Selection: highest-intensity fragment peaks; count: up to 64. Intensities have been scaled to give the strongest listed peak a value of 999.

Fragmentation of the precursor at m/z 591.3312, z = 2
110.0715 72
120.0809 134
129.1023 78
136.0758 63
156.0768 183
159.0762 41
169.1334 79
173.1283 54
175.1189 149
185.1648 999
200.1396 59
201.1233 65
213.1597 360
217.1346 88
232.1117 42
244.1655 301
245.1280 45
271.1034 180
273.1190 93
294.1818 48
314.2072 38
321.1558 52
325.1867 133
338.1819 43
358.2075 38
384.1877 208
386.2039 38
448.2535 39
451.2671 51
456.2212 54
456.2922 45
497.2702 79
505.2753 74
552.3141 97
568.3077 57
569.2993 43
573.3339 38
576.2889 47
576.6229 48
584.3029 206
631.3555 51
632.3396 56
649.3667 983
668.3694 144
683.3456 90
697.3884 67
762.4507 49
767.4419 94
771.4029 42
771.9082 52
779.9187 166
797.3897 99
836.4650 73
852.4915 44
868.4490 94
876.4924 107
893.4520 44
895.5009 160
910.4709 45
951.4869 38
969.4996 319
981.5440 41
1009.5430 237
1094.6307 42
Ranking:
1. LVTGNLSIIDH - near certain
PTMs: none
Precursor error: +2.2 ppm
Explained intensity: 41%
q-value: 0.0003
Protein match: UTP--glucose-1-phosphate uridylyltransferase (A0A0F7SP94)
Residues: 494-504
Organism: Phaffia rhodozyma
Measured neutral mass: 1180.648 Da
What each peak is: 110.0715: imm H, 156.0768: y1, 159.0762: internal-TG, 173.1283: internal-VT-CO, 185.1648: a2, 201.1233: internal-VT, 213.1597: b2, 271.1034: y2, 273.1190: internal-TGN, 314.2072: b3, 384.1877: y3, 386.2039: internal-TGNL, 497.2702: y4, 584.3029: y5, 697.3884: y6, 868.4490: y8, 951.4869: y9-H2O, 969.4996: y9

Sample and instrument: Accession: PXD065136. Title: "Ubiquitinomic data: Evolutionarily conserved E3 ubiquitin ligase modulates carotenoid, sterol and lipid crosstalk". Species: Phaffia rhodozyma. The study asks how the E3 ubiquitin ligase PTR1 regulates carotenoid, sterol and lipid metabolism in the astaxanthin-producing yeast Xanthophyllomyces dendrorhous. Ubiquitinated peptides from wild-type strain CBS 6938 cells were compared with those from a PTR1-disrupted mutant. Recorded for this sample: strain: CBS 6938; material: cells; time: 12 h culture; extract: K-ε-GG ubiquitin remnant peptide enrichment. Protein digestion was performed with trypsin. Mass spectrometer Q Exactive HF-X, fragmentation HCD.